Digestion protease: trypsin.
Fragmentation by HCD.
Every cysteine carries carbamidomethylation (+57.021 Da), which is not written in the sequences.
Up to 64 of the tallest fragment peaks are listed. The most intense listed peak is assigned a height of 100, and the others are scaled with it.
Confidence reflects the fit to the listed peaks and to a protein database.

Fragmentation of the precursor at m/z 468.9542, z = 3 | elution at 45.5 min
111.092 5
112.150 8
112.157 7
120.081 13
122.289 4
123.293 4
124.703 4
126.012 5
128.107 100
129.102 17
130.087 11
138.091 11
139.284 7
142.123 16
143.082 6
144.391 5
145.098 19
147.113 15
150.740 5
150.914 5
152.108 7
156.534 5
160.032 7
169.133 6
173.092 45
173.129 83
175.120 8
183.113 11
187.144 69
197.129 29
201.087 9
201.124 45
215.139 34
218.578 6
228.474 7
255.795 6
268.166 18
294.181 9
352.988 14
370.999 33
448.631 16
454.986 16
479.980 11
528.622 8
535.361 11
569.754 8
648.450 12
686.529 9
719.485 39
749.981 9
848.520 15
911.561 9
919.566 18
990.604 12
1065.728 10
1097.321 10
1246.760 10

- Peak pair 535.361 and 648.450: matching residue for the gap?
  The gap amounts to 113.089; the matching residue is leucine or isoleucine (L/I) at residue mass 113.084.

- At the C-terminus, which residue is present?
  Residue: lysine (K).

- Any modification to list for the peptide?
  No, there is none to report.

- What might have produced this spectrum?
  VTLTAAEALKLFK
P(correct): 99%
Alternatives: nothing close

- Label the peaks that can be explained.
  {"y1": 147.11, "y2": 294.18, "y4": 535.36, "y5": 648.45, "y6": 719.49, "y7": 848.52, "y8": 919.57, "y9": 990.60, "b2": 201.12, "y1-H2O": 129.10, "y1-NH3": 130.09, "b2-H2O": 183.11, "a2": 173.13, "imm(F)": 120.08}